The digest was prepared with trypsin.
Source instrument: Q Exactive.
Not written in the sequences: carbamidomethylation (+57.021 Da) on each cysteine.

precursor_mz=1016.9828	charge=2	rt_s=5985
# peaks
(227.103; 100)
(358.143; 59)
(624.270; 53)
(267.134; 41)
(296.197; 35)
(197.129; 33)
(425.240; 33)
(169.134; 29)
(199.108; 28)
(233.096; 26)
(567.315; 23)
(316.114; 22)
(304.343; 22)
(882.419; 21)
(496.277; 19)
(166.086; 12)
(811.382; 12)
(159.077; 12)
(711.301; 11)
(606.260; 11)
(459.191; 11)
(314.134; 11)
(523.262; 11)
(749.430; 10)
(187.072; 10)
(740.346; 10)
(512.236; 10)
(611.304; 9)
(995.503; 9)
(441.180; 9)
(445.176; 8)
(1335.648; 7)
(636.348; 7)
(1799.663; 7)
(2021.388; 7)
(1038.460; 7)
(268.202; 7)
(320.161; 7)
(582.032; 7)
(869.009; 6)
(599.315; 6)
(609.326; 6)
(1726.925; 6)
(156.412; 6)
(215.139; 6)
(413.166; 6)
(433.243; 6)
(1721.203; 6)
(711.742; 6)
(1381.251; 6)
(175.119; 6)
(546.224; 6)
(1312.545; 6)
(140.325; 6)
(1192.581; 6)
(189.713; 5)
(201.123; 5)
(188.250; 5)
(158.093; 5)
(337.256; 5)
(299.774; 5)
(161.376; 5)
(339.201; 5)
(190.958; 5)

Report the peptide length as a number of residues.
The peptide is 19 residues long.

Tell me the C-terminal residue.
That is phenylalanine (F).

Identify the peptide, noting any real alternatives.
DAEPVVEAALQQASPEMTF
Estimated probability: 99%
Runners-up: none close

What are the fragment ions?
159.077 a2
166.086 y1
187.072 b2
267.134 y2
296.197 internal PVV
314.134 internal SPE
316.114 b3
358.143 internal PEM
413.166 b4
425.240 internal EPVV
445.176 internal SPEM
459.191 internal PEMT
496.277 internal PVVEA
512.236 b5
567.315 internal PVVEAA
606.260 y5-H2O
611.304 b6
624.270 y5
711.301 y6
740.346 b7
811.382 b8
882.419 b9
995.503 b10
1038.460 y9

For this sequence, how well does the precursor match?
The error is +2.5 ppm, given a calculated m/z of 1016.9802.

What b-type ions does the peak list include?
b2, b3, b4, b5, b6, b7, b8, b9 and b10.

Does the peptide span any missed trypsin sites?
There are none.

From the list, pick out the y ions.
y1, y2, y5, y6 and y9.